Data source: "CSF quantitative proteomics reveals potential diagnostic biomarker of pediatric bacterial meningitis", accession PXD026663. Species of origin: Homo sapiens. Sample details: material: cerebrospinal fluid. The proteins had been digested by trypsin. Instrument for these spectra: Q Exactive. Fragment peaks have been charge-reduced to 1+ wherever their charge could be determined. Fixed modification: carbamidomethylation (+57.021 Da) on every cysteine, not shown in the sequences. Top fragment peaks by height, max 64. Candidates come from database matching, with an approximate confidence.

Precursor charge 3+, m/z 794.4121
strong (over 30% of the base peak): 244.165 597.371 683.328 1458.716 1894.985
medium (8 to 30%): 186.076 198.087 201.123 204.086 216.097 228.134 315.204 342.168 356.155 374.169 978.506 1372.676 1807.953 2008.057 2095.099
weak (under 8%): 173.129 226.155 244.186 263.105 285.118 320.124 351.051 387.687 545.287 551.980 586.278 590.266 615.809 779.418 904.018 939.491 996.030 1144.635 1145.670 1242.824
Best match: ASQSISSYLNWYQQKPGKAPK (90%)
Modified residues: none | Theoretical neutral mass: 2380.2175 Da | Mass error: -1.3 ppm | Share of listed intensity explained: 60% | Bonds covered: 9 of 20 | Protein match: Immunoglobulin kappa variable 1-39 (IGKV1-39, P01597) | Protein positions: 47-67
Explained peaks: SI-CO internal 173.129 | SQ-H2O internal 198.087 | SI internal 201.123 | SQ internal 216.097 | y2-H2O 226.155 | LN internal 228.134 | y2 244.165 | y3 315.204 | b4-H2O 356.155 | b4 374.169 | y6 597.371 | y13^2+ 779.418 | y16-NH3^2+ 939.491 | y17-NH3^2+ 996.030 | y10 1144.635 | y15 1807.953 | y16 1894.985 | y17 2008.057 | y18 2095.099